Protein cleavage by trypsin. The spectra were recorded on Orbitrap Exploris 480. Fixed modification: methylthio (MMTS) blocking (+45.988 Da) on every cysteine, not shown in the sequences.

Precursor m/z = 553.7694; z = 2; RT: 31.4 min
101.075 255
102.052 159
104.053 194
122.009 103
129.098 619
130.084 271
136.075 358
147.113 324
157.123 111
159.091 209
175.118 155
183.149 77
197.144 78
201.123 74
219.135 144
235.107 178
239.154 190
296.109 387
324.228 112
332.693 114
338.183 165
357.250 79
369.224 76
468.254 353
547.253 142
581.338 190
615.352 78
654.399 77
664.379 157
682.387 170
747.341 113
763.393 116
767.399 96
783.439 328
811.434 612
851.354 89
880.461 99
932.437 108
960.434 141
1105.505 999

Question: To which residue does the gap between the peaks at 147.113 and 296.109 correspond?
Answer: Measured gap 148.996 versus residue mass 148.997: a match to cysteine (C) with methylthio (MMTS) blocking.

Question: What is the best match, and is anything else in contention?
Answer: RVPDLTECK (99%)

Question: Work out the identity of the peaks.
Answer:
  147.113 y1
  239.154 b2-NH3
  296.109 y2
  332.693 b6-H2O++
  468.254 b4
  581.338 b5
  664.379 b6-H2O
  682.387 b6
  783.439 a7
  811.434 b7
  851.354 y7
  932.437 y8-H2O
  960.434 b8

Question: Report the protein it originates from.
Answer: NADH dehydrogenase [ubiquinone] 1 beta subcomplex subunit 10 (EOD39_1602, A0A444UA14, Acipenser ruthenus), residues 70 to 78; the same sequence is also encoded elsewhere (other genes: 1).

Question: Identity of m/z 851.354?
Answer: What appears at m/z 851.354 is y7, namely the last 7 residues (PDLTECK), charge 1+.

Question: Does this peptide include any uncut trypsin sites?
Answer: Yes, 1; the enzyme did not cut after R1.